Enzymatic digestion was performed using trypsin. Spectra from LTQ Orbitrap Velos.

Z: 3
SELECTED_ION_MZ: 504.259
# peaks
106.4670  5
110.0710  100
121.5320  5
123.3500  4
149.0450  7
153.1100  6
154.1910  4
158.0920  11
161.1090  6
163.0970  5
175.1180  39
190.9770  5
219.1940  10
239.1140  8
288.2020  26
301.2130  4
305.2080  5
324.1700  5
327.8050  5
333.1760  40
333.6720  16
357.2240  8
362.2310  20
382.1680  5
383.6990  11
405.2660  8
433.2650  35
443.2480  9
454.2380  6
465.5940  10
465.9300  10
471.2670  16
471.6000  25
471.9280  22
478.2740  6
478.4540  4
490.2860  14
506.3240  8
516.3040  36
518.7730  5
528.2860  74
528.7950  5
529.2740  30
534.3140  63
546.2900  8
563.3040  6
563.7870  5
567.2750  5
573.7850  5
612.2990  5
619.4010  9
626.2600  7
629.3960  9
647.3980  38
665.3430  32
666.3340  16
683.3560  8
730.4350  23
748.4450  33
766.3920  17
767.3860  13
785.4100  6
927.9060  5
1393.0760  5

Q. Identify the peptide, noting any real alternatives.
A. (+304.21)-GATLTHGNS(+79.97)LR (99%)

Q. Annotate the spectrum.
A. 175.12 (y1), 288.20 (y2), 626.26 (y5), 382.17 (y6^2), 362.23 (b1), 433.27 (b2), 534.31 (b3), 647.40 (b4), 748.45 (b5), 158.09 (y1-17), 357.22 (y3-98), 471.27 (y4-98), 528.29 (y5-98), 665.34 (y6-98), 333.18 (y6-98^2), 766.39 (y7-98), 383.70 (y7-98^2), 516.30 (b3-18), 629.40 (b4-18), 730.44 (b5-18), 563.30 (b9-98^2), 506.32 (a3), 619.40 (a4), 471.60 (p-98^3), 239.11 (int. TH), 110.07 (imm. H), 305.21 (intact tag)

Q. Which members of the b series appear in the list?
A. b1, b2, b3, b4 and b5.

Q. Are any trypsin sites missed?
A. No site was missed.